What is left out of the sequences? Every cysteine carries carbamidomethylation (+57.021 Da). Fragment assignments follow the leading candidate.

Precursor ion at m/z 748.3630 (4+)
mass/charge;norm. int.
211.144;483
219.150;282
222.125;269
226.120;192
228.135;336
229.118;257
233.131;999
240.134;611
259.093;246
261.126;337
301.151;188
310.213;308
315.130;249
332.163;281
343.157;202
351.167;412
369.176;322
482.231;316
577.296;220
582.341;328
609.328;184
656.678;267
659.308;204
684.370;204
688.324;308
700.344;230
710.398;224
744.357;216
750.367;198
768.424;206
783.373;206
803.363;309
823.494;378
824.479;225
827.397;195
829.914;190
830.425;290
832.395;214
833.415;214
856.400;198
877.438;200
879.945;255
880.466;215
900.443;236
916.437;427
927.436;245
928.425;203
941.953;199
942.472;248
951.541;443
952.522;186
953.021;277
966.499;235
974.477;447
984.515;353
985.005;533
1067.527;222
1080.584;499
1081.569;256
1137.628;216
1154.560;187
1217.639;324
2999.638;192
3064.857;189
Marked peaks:
b_2-H2O	222.125
b_2	240.134
internal VNS	301.151
internal TMV	332.163
b_3-H2O	351.167
b_3	369.176
y_4	582.341
y_9++	609.328
y_5	710.398
b_6	744.357
y_6	823.494
y_14++	900.443
y_7	951.541
y_8	1080.584
y_9	1217.639
ID: [Gln->pyro-Glu]-QKEEFVNSVM[Oxidation]NHTMVHEQLQFFLR (favoured); [Gln->pyro-Glu]-QKEEFVNSVMNHTM[Oxidation]VHEQLQFFLR (outside chance)
Localization is not certain.
Source protein: Citrate synthase (gltA, Q1LKG8) | Taxon: Cupriavidus metallidurans | Observed mass: 2989.423 Da

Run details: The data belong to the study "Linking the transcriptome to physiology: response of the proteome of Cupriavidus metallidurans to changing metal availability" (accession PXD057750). The sample comes from Cupriavidus metallidurans CH34. Sample details: medium: Tris-buffered mineral salt medium with sodium gluconate. The digest was prepared with trypsin. Instrument used: Orbitrap Exploris 480. Fragmentation used: HCD.